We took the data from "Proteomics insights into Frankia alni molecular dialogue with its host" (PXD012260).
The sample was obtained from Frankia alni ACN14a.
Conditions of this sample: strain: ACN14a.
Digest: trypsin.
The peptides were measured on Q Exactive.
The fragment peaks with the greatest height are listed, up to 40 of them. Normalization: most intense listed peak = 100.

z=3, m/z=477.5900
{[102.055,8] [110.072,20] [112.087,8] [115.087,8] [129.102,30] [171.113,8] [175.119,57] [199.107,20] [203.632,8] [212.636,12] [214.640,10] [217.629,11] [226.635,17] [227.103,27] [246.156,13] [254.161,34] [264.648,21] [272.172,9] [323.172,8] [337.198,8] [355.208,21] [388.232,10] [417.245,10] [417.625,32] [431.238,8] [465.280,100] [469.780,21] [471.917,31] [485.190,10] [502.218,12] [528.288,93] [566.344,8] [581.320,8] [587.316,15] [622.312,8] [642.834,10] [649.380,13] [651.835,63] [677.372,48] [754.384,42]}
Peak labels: [(175.119, "y1+"), (246.156, "y2+"), (431.238, "y5+"), (528.288, "y6+"), (264.648, "y6++"), (754.384, "y8+"), (254.161, "b2+"), (355.208, "b3+"), (226.635, "b4++"), (677.372, "b6+"), (337.198, "b3-H2O+"), (217.629, "b4-H2O++"), (649.380, "a6+"), (471.917, "p-NH3+++"), (171.113, "internal PT-CO"), (199.107, "internal PT"), (227.103, "internal PE"), (323.172, "internal PPQ"), (102.055, "Imm-E"), (112.087, "Imm-R-NH3")]
Best hit: RPTPPQPEPGAGAR, 99%
Precursor error: +3.9 ppm; Explained intensity: 55%; Cleavages seen: 8 of 13; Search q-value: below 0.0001; Protein: Zinc permease (FRAAL0441, Q0RTI2); Residues: 105-118; Protein's organism: Frankia alni